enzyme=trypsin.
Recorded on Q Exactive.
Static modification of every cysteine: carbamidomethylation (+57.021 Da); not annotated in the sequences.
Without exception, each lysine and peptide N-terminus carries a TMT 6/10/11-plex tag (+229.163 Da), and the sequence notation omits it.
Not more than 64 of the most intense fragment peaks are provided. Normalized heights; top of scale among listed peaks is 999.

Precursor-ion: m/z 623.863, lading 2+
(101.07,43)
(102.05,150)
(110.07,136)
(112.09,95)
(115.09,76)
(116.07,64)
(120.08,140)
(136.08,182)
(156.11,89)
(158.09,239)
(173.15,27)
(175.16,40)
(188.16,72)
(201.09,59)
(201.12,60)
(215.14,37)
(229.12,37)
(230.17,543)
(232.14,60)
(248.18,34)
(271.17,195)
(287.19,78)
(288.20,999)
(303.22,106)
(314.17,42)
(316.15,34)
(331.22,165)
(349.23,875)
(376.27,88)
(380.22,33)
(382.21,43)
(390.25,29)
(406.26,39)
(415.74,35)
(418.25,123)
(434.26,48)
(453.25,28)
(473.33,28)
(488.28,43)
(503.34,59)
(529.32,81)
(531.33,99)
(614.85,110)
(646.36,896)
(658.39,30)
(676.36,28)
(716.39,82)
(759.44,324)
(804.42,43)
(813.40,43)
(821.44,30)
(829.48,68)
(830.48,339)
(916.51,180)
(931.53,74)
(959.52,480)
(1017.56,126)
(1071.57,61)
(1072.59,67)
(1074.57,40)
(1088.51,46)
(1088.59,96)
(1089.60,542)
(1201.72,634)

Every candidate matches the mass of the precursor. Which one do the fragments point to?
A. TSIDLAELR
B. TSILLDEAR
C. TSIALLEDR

A, that is, TSIDLAELR. Matched b and y ions: 12 for A, 7 for B and 7 for C.

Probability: 99%
Fragment matches:
imm. E 102.05
imm. R-NH3 112.09
y1-NH3 158.09
int(AE) 201.09
int(SI) 201.12
int(ID) 229.12
intact tag 230.17
y2-NH3 271.17
y2 288.20
a1 303.22
int(LAE) 314.17
int(SID) 316.15
b1 331.22
a2 390.25
b2 418.25
y4 488.28
a3 503.34
b3 531.33
p-H2O^2+ 614.85
b4 646.36
y6 716.39
b5 759.44
y7 829.48
b6 830.48
y8 916.51
a7 931.53
b7 959.52